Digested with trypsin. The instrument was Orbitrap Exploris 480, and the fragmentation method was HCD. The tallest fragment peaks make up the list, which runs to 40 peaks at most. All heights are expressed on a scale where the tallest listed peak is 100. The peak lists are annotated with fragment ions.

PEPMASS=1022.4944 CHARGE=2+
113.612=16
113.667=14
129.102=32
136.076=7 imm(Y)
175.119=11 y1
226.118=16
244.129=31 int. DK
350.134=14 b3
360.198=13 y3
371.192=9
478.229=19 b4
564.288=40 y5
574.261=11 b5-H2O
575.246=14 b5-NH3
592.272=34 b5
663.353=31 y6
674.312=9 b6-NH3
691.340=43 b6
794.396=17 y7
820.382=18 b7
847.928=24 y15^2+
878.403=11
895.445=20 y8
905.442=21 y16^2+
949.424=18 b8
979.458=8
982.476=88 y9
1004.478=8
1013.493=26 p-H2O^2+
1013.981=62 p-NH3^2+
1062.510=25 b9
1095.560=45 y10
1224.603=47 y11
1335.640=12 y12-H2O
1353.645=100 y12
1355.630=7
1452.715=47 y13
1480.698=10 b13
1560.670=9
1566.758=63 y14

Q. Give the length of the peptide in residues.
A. Number of residues: 18.

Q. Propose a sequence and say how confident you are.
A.
* YADKNVEEISTMVGFANR	0.99

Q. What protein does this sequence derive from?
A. AraC family transcriptional regulator (DW712_13825, A0A414L7K8, Bacteroides intestinalis), residues 110 to 127 (other genes whose proteins hold it: 2).

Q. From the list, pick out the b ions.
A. b3, b4, b5, b6, b7, b8, b9 and b13.

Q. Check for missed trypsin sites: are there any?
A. Total missed: 1 (after K4).

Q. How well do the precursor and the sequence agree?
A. Calc. m/z 1022.4938, error +0.5 ppm.